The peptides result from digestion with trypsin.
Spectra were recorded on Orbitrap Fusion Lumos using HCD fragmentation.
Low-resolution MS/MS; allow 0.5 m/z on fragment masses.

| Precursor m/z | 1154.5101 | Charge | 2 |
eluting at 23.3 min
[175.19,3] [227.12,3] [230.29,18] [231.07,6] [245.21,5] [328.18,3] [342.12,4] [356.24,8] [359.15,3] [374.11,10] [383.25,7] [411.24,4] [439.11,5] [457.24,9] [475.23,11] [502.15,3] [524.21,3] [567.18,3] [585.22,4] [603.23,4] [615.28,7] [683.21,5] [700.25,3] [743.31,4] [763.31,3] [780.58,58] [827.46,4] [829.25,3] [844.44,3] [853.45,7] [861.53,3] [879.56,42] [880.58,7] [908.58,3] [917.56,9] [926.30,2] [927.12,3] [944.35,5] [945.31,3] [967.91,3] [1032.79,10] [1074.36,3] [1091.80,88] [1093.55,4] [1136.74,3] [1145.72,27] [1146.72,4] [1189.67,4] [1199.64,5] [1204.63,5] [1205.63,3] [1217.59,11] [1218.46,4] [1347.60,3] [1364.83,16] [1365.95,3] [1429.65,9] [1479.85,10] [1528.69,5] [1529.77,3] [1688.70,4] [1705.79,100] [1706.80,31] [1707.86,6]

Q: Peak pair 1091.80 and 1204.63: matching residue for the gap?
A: The gap amounts to 112.83; the matching residue is leucine or isoleucine (L/I) at residue mass 113.08.

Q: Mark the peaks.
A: {"1705.79": "y15", "1091.80": "y10", "780.58": "y7", "879.56": "y8", "1706.80": "y15 isotope", "1145.72": "precursor-H2O++", "1364.83": "y12", "1217.59": "b10", "475.23": "b4", "1479.85": "y13", "1032.79": "y18++", "374.11": "b3", "917.56": "y16++", "1429.65": "b12", "457.24": "b4-H2O", "356.24": "b3-H2O", "880.58": "y8 isotope", "383.25": "y3", "853.45": "y15++", "1204.63": "y11", "1528.69": "b13", "1199.64": "b10-H2O", "245.21": "b2", "944.35": "b8", "1218.46": "b10 isotope", "1688.70": "y15-NH3", "585.22": "b5-H2O", "603.23": "b5", "175.19": "y1", "1205.63": "y11 isotope", "1347.60": "y12-NH3", "227.12": "b2-H2O", "945.31": "b8 isotope", "1529.77": "b13 isotope", "861.53": "y8-H2O", "763.31": "y7-NH3", "700.25": "b6", "844.44": "y15-H2O++", "1365.95": "y12 isotope", "926.30": "b8-H2O"}

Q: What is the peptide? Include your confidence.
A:
1. EDETKPEDC(cam)IPDVPGNEHAR (confidence 99%)

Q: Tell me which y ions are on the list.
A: y1, y3, y7, y8, y10, y11, y12, y13, y15, y16 and y18.

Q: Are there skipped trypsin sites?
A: No missed sites.

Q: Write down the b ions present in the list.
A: b2, b3, b4, b5, b6, b8, b10, b12 and b13.